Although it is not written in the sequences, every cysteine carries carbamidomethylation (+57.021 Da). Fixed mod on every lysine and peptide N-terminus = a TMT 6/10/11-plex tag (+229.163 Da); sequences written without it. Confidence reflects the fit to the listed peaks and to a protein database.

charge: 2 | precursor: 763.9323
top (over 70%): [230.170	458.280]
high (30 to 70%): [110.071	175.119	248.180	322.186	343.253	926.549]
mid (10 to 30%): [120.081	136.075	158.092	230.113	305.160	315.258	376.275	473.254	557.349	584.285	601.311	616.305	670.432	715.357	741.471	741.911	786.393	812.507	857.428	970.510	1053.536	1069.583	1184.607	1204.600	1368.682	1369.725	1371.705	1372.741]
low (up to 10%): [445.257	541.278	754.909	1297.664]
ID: IDVIAANPPTMR (confidence 99%)
Calculated mass: 1525.8489 Da
Mass error: +0.7 ppm
Backbone bonds with an ion: 8 of 11
Stretches of unproven order: P8-M11
Peak labels:
ion	m/z
y1-NH3	158.092
y1	175.119
intact tag	230.170
a1	315.258
b1	343.253
b2	458.280
b3	557.349
y5-NH3	584.285
y5	601.311
b4	670.432
y6	715.357
b5	741.471
y7	786.393
b6	812.507
y8	857.428
b7	926.549
y9	970.510
y10	1069.583
y11	1184.607

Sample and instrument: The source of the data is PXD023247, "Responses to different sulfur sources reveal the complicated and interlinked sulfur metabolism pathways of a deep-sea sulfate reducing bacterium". The sample comes from Oceanidesulfovibrio marinus. Cells lysed by sonication in 8 M urea; reduced, alkylated, trypsin digested; TMT labelled, pooled; high-pH reverse-phase fractionation; nanoLC-MS/MS on Q Exactive Plus, NSI positive mode, data-dependent acquisition. The sample: run type: fraction series; strain: CS1; material: cells. Cleaved with trypsin. Spectra from Q Exactive Plus, fragmentation method HCD.